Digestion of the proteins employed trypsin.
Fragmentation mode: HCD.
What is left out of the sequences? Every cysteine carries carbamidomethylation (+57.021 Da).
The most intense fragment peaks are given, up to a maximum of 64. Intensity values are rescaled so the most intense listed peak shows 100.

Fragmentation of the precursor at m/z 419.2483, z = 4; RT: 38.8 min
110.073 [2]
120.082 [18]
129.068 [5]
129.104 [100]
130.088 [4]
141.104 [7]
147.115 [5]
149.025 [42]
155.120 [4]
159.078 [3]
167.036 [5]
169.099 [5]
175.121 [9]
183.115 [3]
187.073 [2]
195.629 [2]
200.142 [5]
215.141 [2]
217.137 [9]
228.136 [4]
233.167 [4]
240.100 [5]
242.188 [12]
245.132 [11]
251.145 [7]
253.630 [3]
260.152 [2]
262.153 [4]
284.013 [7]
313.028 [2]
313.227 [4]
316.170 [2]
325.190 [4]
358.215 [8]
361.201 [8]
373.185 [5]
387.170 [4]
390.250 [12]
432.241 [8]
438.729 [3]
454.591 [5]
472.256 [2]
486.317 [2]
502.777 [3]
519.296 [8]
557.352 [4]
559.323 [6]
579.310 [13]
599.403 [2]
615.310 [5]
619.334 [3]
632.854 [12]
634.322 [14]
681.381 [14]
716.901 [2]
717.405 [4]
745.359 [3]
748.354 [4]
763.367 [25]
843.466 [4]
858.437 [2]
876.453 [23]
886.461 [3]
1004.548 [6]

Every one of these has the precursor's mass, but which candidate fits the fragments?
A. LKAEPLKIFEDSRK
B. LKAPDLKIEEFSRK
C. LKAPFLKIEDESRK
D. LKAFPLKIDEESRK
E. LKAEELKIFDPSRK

Candidate C. The matched b and y ions number 9 for A, 9 for B, 19 for C, 17 for D and 9 for E.

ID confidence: 99%
Interpreted peaks: y1-H2O at 129.104, y6 at 763.367, y7 at 876.453, immonium F at 120.082, y5 at 634.322, y11(2+) at 681.381, y3 at 390.250, b2 at 242.188, y10(2+) at 632.854, internal-PFL at 358.215, y4 at 519.296, y4-H2O(2+) at 251.145, y8 at 1004.548, y9(2+) at 559.323, y11(3+) at 454.591, y6-H2O(2+) at 373.185, y1 at 147.115, b5 at 557.352, b3 at 313.227, y1-NH3 at 130.088, y7(2+) at 438.729, y8(2+) at 502.777, y6-H2O at 745.359, y4(2+) at 260.152, internal-APF at 316.170, y7-H2O at 858.437, y3(2+) at 195.629, internal-PFLKI at 599.403, y12(2+) at 716.901, internal-PFLK at 486.317